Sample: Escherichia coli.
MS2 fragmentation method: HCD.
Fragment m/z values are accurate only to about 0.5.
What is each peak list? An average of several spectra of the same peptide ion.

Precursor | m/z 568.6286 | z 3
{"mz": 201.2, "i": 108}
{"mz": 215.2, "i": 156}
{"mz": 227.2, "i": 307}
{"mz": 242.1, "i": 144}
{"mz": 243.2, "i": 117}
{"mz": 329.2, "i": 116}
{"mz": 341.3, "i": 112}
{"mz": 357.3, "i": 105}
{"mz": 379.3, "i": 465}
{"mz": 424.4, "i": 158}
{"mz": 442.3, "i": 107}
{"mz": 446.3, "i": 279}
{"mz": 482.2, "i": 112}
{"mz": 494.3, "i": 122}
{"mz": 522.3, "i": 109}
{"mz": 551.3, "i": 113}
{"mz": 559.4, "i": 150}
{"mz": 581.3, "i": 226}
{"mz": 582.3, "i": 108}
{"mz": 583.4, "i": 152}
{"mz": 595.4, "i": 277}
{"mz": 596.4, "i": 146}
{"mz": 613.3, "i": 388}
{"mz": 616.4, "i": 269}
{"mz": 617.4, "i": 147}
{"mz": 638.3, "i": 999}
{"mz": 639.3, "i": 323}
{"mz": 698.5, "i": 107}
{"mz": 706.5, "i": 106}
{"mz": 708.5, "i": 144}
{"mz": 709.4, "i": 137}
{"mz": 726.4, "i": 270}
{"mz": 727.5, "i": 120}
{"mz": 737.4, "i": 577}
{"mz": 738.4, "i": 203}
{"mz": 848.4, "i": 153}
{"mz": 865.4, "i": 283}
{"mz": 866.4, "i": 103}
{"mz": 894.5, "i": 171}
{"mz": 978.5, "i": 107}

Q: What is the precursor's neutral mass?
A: It is 1702.864 Da, since (m/z − 1.00728) × 3 gives that value.

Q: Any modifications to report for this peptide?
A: Nope.

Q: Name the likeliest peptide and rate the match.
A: EQQNLLLQVGSDFGR 99%

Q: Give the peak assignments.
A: {"379.3": "y3", "494.3": "y4", "581.3": "y5", "638.3": "y6", "737.4": "y7", "865.4": "y8", "978.5": "y9", "613.3": "b5", "726.4": "b6", "215.2": "y2-17", "848.4": "y8-17", "424.4": "y8-18^2", "482.2": "b4-18", "595.4": "b5-18", "708.5": "b6-18", "582.3": "y5 M+1", "596.4": "b5-18 M+1", "639.3": "y6 M+1", "727.5": "b6 M+1", "738.4": "y7 M+1", "866.4": "y8 M+1"}